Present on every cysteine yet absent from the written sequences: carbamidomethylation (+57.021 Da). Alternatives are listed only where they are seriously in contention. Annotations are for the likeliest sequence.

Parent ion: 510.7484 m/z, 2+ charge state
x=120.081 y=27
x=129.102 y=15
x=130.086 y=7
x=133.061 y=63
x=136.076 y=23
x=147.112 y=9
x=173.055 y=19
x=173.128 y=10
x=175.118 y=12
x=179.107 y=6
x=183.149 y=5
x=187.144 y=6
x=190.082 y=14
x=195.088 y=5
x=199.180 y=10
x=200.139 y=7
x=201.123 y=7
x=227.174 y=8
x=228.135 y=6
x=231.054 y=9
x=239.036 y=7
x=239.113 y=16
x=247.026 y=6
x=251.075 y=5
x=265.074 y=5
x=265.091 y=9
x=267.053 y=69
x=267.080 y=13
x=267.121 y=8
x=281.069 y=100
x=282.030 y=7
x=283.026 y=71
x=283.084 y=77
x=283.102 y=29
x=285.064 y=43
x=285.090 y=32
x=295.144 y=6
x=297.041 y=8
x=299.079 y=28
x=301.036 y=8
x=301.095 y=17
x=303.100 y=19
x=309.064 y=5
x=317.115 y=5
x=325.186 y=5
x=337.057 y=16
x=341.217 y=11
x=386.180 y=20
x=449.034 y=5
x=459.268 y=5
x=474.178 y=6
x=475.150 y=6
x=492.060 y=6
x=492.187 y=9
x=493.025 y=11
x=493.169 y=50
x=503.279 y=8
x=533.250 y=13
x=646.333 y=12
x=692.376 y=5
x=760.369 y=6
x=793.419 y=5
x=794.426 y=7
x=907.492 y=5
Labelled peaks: [(133.061, "y1"), (190.082, "y2"), (239.113, "b2"), (386.180, "b3"), (533.250, "b4"), (646.333, "b5"), (760.369, "b6"), (173.055, "y2-NH3"), (120.081, "immonium F")]
Possible identities:
1) THFFLNAGN (very high)
Modified residues: none
Elemental formula: C47H65N13O13
Theoretical neutral mass: 1019.4825 Da
Backbone bonds with an ion: 7 of 8
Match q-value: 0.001
Protein match: Sorting and assembly machinery component 50 homolog (SAMM50, Q9Y512)
Protein's organism: Homo sapiens
Cleavage: one end was not made by the enzyme

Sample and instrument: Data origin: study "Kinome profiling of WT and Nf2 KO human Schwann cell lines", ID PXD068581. Species: Homo sapiens. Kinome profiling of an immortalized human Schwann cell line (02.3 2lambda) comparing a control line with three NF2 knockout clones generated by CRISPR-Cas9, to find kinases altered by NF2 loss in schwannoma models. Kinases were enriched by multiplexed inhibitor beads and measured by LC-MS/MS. Sample conditions: strain: hTERT ipn02.3 2lambda Schwann cell line; material: cultured Schwann cells; genotype: NF2 knockout; clone: NF2 knockout clone 3; medium: DMEM with 10% fetal bovine serum; extract: multiplexed kinase inhibitor bead (MIB) enrichment. The protein sample was treated with trypsin for digestion. Instrument and fragmentation method: Q Exactive HF, HCD.